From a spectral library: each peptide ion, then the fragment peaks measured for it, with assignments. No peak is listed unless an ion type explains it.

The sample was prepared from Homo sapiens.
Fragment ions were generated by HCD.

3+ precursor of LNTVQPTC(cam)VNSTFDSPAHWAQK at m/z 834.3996
216.098 [0.113] <internal NT>;
226.119 [0.136] <internal QP>;
228.134 [0.533] <b2>;
311.171 [0.547] <b3-H2O>;
329.182 [0.581] <b3>;
346.207 [0.176] <y3>;
359.137 [0.138] <internal PTC(cam)>;
410.239 [0.248] <b4-H2O>;
532.286 [0.245] <y4>;
669.348 [0.184] <y5>;
837.437 [0.252] <y7>;
924.467 [0.330] <y8>;
964.942 [0.226] <y17-NH3++>;
973.447 [0.691] <y17++>;
973.949 [1.000] <y17++ isotope>;
1028.972 [0.471] <y18-NH3++>;
1039.497 [0.215] <y9>;
1186.566 [0.270] <y10>;
1287.600 [0.132] <y11>;
1374.635 [0.134] <y12>;
1488.687 [0.270] <y13>
Confidence in the match: 0.99

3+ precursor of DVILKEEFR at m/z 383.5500
120.082 [0.124] <Imm-F>;
158.094 [0.037] <y1-NH3>;
175.120 [0.108] <y1>;
187.109 [1.000] <a2>;
199.182 [0.238] <internal IL-CO>;
215.104 [0.096] <b2>;
227.176 [0.035] <internal IL>;
242.188 [0.034] <internal LK>;
305.163 [0.045] <y2-NH3>;
322.189 [0.423] <y2>;
346.176 [0.136] <y5-NH3++>;
354.690 [0.140] <y5++>;
411.232 [0.101] <y6++>;
451.233 [0.164] <y3>;
467.776 [0.049] <y7++>;
562.265 [0.083] <y4-H2O>;
580.276 [0.623] <y4>;
691.344 [0.033] <y5-NH3>;
708.372 [0.583] <y5>;
821.457 [0.143] <y6>
Confidence in the match: 0.99

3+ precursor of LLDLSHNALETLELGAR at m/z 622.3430
110.072 [0.169] <Imm-H>;
175.119 [0.147] <y1>;
187.144 [0.154] <internal TL-CO>;
199.181 [1.000] <a2>;
201.124 [0.108] <internal LS>;
215.139 [0.153] <internal TL>;
227.175 [0.343] <b2>;
243.135 [0.128] <internal LE>;
303.178 [0.381] <y3>;
342.203 [0.107] <b3>;
416.261 [0.481] <y4>;
527.293 [0.090] <y5-H2O>;
545.305 [0.820] <y5>;
658.387 [0.297] <y6>;
759.435 [0.442] <y7>;
810.918 [0.162] <y15-H2O++>;
819.926 [0.394] <y15++>;
864.457 [0.392] <b8>;
876.459 [0.115] <y16++>;
876.965 [0.172] <y16++ isotope>;
888.480 [0.336] <y8>;
1001.558 [0.123] <y9>;
1186.634 [0.122] <y11>;
1189.621 [0.145] <b11-H2O>
Confidence in the match: 0.99